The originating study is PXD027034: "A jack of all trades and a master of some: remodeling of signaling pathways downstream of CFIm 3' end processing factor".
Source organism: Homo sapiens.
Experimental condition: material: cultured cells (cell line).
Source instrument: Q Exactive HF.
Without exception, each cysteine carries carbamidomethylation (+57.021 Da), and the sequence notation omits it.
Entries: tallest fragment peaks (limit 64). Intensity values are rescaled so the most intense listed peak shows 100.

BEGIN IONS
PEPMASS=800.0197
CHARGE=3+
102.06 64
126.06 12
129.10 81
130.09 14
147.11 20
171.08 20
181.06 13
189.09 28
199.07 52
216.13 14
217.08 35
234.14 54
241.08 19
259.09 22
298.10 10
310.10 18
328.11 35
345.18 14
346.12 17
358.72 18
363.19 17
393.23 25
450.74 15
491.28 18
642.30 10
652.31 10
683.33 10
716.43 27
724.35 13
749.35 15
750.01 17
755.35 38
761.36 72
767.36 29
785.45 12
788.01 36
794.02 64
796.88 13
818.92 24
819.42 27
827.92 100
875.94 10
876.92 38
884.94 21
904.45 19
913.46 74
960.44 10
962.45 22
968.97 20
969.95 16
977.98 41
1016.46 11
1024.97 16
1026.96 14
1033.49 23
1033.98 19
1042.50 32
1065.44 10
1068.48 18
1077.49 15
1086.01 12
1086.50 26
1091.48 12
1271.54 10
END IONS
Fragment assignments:
102.06 → a1
129.10 → y1-H2O
130.09 → y1-NH3
147.11 → y1
189.09 → a2
199.07 → b2-H2O
216.13 → y2-H2O
217.08 → b2
234.14 → y2
241.08 → int. EE-H2O
259.09 → int. EE
328.11 → b3-H2O
345.18 → y3-H2O
346.12 → b3
358.72 → y6^2+
363.19 → y3
393.23 → y7-H3PO4^2+
450.74 → y8-H3PO4^2+
491.28 → y4
716.43 → y6
767.36 → prec-H3PO4^3+
785.45 → y7-H3PO4
794.02 → prec-H2O^3+
827.92 → y15-H3PO4^2+
876.92 → y15^2+
884.94 → y16-H3PO4^2+
913.46 → y17-H3PO4^2+
962.45 → y17^2+
977.98 → y18-H3PO4^2+
1026.96 → y18^2+
1042.50 → y19-H3PO4^2+
1077.49 → b20-H3PO4^2+
1086.01 → y20-H3PO4^2+
1086.50 → y20-H3PO4^2+ isotope
1091.48 → y19^2+
1271.54 → b12
Best match: ESEEGNPVRGSEEDS(ph)PKKESK
Probability correct: 99%
PTMs: phosphorylation on S15 | Chemical formula: C93H153N28O44P | Monoisotopic mass: 2397.0333 Da | Intensity explained: 68% | Organism: Homo sapiens | Precursor neutral mass: 2397.037 Da | Order not fixed by the main ion series: E1-S2, G5-N6, P7-E12, E13-S15, P16-K17